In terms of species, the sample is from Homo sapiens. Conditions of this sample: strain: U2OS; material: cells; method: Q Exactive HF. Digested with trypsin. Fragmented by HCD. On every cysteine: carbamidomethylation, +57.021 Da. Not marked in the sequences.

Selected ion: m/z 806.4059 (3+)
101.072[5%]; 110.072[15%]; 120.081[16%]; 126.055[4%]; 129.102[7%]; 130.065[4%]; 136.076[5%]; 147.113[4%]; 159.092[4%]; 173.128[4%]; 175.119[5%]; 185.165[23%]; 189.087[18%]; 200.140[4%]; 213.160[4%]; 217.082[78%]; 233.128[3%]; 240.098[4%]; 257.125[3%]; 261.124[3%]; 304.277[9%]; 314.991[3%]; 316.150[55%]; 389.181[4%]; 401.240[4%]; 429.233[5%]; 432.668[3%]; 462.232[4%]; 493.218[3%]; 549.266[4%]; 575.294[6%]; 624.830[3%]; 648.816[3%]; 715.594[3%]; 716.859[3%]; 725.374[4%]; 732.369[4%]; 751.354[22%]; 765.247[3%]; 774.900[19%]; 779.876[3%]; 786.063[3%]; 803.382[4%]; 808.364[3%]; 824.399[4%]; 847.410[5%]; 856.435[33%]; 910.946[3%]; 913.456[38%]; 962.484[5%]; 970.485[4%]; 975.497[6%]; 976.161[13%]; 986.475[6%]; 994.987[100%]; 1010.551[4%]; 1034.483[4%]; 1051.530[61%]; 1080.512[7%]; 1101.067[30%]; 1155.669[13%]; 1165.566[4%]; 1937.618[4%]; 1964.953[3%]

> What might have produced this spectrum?
* SEVIYNYVQRPFIQMSWEK, probability 0.99

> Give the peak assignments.
147.113 [y1 +K], 462.232 [y3 +WE], 549.266 [y4 +S], 808.364 [y6 +QM], 1165.566 [y9 +PFI], 725.374 [y11^2 +QR], 774.900 [y12^2 +V], 856.435 [y13^2 +Y], 913.456 [y14^2 +N], 994.987 [y15^2 +Y], 1051.530 [y16^2 +I], 1101.067 [y17^2 +V], 217.082 [b2 +SE], 316.150 [b3 +V], 429.233 [b4 +I], 129.102 [y1-H2O], 716.859 [y11-NH3^2], 986.475 [y15-NH3^2], 189.087 [a2], 401.240 [a4], 185.165 [int. VI-CO], 213.160 [int. VI], 101.072 [imm(Q)], 120.081 [imm(F)], 136.076 [imm(Y)], 159.092 [imm(W)]

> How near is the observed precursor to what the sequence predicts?
Using the theoretical m/z of 806.4035, one obtains an error of +3.0 ppm.

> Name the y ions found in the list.
y1, y3, y4, y6, y9, y11, y12, y13, y14, y15, y16 and y17.

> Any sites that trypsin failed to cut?
Zero.

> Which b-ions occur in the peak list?
b2, b3 and b4.